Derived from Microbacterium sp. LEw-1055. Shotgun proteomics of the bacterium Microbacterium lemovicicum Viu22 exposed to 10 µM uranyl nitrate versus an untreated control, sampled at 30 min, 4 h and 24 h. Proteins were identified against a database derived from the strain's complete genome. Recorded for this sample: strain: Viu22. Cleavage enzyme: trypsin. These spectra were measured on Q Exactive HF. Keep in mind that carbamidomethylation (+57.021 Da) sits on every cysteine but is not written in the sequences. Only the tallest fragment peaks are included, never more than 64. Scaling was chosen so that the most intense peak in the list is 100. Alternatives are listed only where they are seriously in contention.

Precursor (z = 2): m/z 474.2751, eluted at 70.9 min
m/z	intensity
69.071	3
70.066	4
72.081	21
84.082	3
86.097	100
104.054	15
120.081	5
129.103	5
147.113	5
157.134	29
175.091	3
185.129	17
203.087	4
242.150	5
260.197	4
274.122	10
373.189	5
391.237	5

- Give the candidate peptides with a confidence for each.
  IAMAAVMLK, probability 98%

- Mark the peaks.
  y(1): 147.113
y(2): 260.197
y(3): 391.237
b(2): 185.129
y(1)-H2O: 129.103
a(2): 157.134
AM-CO internal: 175.091
AM internal: 203.087
AAV internal: 242.150
AMA internal: 274.122
MAAV internal: 373.189
immonium V: 72.081
immonium K-NH3: 84.082
immonium L/I: 86.097
immonium M: 104.054

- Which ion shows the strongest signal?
  m/z: 86.097 | Ion: immonium L/I | Description: the immonium ion of leucine or isoleucine

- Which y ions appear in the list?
  y1, y2 and y3.

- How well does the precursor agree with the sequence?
  The theoretical m/z is 474.2745, which gives an error of +1.3 ppm.